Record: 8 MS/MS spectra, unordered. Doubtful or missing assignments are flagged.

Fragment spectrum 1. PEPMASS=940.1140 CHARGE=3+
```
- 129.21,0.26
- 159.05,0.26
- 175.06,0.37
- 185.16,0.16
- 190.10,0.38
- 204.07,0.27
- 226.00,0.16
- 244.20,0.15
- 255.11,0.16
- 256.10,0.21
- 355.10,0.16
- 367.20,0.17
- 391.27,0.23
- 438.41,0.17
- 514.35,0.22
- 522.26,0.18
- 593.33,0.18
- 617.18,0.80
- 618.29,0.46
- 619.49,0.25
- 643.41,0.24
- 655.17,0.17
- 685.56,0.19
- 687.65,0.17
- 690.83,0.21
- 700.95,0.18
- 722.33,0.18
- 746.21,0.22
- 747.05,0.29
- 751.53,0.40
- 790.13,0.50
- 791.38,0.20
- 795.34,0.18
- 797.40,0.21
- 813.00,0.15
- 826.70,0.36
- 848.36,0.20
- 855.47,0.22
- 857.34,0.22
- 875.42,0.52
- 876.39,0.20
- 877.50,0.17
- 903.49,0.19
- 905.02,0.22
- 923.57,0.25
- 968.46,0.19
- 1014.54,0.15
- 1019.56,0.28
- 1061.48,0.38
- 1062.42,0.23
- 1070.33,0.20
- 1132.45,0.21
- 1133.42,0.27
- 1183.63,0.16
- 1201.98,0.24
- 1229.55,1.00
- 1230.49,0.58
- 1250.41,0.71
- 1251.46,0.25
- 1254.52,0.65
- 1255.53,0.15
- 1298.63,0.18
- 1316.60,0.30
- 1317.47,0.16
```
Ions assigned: {"175.06": "y1 +R", "391.27": "y3 +SE", "617.18": "y5 +PE", "746.21": "y6 +E", "875.42": "y7 +E", "438.41": "y7^2+", "1061.48": "y8 +W", "1132.45": "y9 +A", "1229.55": "y10 +P", "1316.60": "y11 +S", "1019.56": "y18^2+", "1201.98": "y21^2+ +QHV", "1250.41": "y22^2+ +P", "190.10": "b1 +[Acetyl]-M[Oxidation]", "687.65": "b12^2+", "751.53": "b13^2+ +Q", "857.34": "y7-H2O", "1298.63": "y11-H2O", "159.05": "imm(W)", "876.39": "y7 13C", "1062.42": "y8 13C", "1230.49": "y10 13C", "1317.47": "y11 13C"}
Best candidate: [Acetyl]-M[Oxidation]EPQHVRPVLGAQSPAWEEPESER with an M+1 precursor (0.90); [Acetyl]-M[Oxidation]EPQ[Deamidated]HVRPVLGAQSPAWEEPESER (0.10)
The 1 Da shift has two readings: isotope or deamidation.
Mods: acetylation on the N-terminus and oxidation on M1 | Molecular formula: C121H185N35O41S | Order taken from the database: Q4-V6, R7-A12, P20-E21, S22-E23

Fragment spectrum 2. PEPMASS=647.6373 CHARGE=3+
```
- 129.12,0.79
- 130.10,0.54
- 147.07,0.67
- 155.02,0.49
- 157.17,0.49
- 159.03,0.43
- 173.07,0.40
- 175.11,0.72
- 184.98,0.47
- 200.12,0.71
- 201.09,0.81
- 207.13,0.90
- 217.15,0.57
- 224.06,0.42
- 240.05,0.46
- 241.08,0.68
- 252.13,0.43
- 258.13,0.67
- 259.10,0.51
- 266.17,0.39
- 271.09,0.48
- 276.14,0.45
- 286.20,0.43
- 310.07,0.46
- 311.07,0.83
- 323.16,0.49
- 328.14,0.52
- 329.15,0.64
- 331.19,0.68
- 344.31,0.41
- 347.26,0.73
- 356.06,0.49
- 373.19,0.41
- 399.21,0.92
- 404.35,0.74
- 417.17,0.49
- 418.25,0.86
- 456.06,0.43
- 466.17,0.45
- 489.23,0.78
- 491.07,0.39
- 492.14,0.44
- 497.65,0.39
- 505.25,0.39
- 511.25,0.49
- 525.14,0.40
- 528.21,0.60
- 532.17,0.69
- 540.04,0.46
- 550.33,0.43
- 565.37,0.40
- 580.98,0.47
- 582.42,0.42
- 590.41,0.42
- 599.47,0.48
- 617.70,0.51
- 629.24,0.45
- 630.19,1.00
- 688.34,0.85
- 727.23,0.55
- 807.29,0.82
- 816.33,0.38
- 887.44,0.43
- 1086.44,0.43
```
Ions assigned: {"147.07": "y1 +K", "276.14": "y2 +E", "347.26": "y3 +A", "418.25": "y4 +A", "489.23": "y5 +A", "688.34": "y7 +AQ", "816.33": "y8 +Q", "887.44": "y9 +A", "399.21": "b4", "528.21": "b5 +E", "727.23": "b7 +QA", "129.12": "y1-H2O"}
Best candidate: [Ammonia-loss]-QSAEEQAQAQAQAQAAAEK (0.98)
Mods: ammonia loss on the N-terminus | Molecular formula: C78H125N25O33 | Precursor error: +1.5 ppm | From protein: Plectin (Plec, Q9QXS1) | Residues: 2264-2282 | Organism: Mus musculus | Order taken from the database: Q1-E4, Q6-A7, Q8-Q10, A13-Q14

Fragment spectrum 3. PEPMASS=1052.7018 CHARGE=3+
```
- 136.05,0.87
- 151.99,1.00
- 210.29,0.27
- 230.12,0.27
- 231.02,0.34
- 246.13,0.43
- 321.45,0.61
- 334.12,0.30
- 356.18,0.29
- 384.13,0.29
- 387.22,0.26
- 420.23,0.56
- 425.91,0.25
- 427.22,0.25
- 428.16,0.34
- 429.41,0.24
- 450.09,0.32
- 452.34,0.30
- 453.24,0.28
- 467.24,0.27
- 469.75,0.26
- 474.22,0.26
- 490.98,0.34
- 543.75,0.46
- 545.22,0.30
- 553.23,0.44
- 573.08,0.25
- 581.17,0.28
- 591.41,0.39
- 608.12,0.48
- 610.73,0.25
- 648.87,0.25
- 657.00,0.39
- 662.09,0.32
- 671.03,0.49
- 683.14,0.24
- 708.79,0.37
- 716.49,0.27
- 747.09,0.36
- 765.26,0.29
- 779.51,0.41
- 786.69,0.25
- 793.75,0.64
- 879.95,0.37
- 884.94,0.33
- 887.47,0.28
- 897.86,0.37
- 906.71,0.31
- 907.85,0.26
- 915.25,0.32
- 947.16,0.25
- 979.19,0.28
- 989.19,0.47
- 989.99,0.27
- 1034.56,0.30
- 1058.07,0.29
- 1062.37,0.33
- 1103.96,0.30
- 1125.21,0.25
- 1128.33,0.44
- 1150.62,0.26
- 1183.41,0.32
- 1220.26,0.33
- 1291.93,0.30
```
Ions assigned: nothing assigned
Best candidate: no confident match

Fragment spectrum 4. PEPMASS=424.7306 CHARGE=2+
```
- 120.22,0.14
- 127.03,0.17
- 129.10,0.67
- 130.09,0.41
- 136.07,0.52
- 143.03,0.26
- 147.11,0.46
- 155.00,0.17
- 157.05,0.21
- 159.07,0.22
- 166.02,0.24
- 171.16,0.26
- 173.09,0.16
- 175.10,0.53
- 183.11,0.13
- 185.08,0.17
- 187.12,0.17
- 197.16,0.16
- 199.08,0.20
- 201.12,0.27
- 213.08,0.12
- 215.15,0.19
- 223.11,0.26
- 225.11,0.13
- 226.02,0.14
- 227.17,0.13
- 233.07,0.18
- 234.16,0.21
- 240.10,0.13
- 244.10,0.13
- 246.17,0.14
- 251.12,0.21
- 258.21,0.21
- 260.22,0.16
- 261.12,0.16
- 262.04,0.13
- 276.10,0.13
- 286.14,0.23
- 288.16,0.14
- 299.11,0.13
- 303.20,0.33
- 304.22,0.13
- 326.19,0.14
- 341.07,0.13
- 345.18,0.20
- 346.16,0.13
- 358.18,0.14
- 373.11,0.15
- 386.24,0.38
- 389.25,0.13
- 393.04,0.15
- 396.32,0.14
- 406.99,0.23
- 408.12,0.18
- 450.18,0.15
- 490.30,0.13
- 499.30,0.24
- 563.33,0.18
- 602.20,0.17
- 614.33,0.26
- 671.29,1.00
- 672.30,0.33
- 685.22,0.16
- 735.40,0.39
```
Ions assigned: {"147.11": "y1 +K", "246.17": "y2 +V", "303.20": "y3 +G", "450.18": "y4 +M[Oxidation]", "563.33": "y5 +I", "735.40": "y7 +GD", "171.16": "b2 +LG", "286.14": "b3 +D", "129.10": "y1-H2O", "143.03": "a2", "258.21": "a3"}
Best candidate: LGDIM[Oxidation]GVK (0.99)
Mods: oxidation on M5 | Molecular formula: C36H65N9O12S | Precursor error: -0.8 ppm | Order taken from the database: none

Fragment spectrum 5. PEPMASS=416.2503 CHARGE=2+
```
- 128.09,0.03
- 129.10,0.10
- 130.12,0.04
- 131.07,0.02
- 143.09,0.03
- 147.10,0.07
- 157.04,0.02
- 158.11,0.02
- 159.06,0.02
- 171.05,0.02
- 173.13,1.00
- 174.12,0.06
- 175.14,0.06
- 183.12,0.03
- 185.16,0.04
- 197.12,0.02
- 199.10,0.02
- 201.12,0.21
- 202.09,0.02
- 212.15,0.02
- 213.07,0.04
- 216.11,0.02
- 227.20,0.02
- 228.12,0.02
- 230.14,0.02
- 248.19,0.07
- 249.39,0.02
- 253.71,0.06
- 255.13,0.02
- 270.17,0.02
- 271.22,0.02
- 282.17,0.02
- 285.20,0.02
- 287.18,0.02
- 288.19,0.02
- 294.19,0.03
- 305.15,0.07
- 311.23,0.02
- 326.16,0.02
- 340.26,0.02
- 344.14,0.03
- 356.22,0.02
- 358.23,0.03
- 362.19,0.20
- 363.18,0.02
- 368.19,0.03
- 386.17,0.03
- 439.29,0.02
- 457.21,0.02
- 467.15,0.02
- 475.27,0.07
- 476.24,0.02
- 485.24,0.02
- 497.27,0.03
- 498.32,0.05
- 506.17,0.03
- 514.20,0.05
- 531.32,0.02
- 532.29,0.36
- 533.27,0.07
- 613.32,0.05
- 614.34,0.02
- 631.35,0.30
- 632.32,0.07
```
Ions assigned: nothing assigned
Best candidate: no reliable match

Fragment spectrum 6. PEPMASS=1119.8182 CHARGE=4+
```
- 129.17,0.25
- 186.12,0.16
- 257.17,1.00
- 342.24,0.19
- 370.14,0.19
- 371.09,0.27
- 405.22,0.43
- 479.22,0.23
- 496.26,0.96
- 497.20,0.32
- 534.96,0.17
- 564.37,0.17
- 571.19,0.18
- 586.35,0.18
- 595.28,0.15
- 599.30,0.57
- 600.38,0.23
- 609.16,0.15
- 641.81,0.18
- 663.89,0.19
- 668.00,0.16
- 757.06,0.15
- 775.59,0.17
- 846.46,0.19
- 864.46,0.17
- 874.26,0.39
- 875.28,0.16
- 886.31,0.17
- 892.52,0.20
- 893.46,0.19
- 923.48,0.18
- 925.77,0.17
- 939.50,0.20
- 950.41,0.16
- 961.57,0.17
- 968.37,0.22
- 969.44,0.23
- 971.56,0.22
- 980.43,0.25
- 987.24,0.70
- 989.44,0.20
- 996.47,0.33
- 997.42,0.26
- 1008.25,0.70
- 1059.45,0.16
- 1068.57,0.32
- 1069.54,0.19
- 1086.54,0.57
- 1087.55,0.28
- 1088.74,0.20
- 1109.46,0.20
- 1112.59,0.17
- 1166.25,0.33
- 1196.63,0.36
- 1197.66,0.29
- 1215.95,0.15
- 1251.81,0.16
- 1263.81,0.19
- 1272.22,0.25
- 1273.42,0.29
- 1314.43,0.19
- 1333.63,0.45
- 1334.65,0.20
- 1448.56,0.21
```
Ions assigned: nothing assigned
Best candidate: unidentified

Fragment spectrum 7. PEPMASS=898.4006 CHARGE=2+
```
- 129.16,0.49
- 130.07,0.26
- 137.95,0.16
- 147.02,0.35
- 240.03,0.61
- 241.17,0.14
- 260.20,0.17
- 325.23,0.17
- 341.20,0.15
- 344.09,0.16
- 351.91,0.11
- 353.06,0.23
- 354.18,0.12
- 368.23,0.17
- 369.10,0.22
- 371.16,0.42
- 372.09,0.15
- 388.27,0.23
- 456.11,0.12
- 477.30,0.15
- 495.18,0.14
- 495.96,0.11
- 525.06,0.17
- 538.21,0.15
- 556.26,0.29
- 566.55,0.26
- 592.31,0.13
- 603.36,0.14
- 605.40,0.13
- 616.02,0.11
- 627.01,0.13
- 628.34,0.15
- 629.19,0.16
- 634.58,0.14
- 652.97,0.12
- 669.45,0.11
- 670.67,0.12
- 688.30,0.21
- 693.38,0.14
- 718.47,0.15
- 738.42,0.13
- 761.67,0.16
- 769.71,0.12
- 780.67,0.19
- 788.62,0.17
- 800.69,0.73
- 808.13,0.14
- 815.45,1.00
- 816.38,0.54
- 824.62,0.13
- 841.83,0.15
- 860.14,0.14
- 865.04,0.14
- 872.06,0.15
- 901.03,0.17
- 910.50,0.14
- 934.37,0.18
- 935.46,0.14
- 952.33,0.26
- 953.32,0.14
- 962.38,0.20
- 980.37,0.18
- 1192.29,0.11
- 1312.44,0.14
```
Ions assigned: {"147.02": "y1 +K", "260.20": "y2 +L", "388.27": "y3 +Q", "603.36": "y5 +SQ", "718.47": "y6 +D", "815.45": "y7 +P", "240.03": "b2 +[Gln->pyro-Glu]-QQ", "369.10": "b3 +E", "456.11": "b4 +S", "628.34": "b6 +GD", "980.37": "b9 +QSH", "1192.29": "b11 +PD", "129.16": "y1-H2O", "371.16": "y3-NH3", "495.18": "b5-H2O", "962.38": "b9-H2O", "341.20": "a3", "952.33": "y8 or a9", "372.09": "y3-NH3 13C", "816.38": "y7 13C"}
Best candidate: [Gln->pyro-Glu]-QQESGDQSHPDSQQLK with an M+1 precursor (0.99)
Mods: cyclisation to pyroglutamate on the N-terminus | Molecular formula: C72H111N23O31 | From protein: Kinesin-like protein KIF15 (Kif15, Q6P9L6) | Residues: 1228-1243 | Organism: Mus musculus | Order taken from the database: Q1-Q2, G5-D6, Q7-H9, S12-Q13

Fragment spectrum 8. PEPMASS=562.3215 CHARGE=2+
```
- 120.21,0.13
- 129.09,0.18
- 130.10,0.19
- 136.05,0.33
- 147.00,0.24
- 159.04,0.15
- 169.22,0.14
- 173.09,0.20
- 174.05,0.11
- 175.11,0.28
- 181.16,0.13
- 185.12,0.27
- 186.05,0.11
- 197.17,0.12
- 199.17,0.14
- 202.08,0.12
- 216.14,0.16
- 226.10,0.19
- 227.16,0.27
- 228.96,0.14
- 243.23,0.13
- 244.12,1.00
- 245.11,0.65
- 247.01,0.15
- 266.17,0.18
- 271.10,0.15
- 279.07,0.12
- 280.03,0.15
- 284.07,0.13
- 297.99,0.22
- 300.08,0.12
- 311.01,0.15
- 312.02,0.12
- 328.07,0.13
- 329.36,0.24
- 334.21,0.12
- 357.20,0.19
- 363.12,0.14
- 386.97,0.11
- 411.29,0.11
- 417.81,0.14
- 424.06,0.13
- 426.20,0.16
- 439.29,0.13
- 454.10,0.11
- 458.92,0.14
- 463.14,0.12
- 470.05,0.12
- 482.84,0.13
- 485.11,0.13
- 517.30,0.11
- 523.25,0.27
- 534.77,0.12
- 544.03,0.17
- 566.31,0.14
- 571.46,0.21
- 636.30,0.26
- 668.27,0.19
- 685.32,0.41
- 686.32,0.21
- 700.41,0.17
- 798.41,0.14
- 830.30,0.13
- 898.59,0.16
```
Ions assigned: {"147.00": "y1 +K", "244.12": "y2 +P", "357.20": "y3 +L", "571.46": "y5 +TL", "685.32": "y6 +N", "798.41": "y7 +I", "439.29": "b4", "129.09": "y1-H2O", "226.10": "y2-H2O", "636.30": "b6-H2O", "199.17": "a2", "297.99": "a3", "227.16": "b2 or y2-NH3", "686.32": "y6 13C"}
Best candidate: [Gln->pyro-Glu]-QDVINTLLPK (0.99)
Mods: cyclisation to pyroglutamate on the N-terminus | Molecular formula: C51H86N12O16 | Precursor error: -0.0 ppm | Order taken from the database: Q1-V3, T6-L7

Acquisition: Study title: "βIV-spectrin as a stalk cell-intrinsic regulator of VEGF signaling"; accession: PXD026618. Biological source: Mus musculus. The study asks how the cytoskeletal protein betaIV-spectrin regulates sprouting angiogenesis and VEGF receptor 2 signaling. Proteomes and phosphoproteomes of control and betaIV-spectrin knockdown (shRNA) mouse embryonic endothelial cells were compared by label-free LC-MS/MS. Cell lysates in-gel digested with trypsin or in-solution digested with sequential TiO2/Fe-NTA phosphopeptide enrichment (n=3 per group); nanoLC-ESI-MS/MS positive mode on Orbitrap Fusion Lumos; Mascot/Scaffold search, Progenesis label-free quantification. MS/MS acquired on Orbitrap Fusion Lumos. Fragment m/z values are accurate only to about 0.5.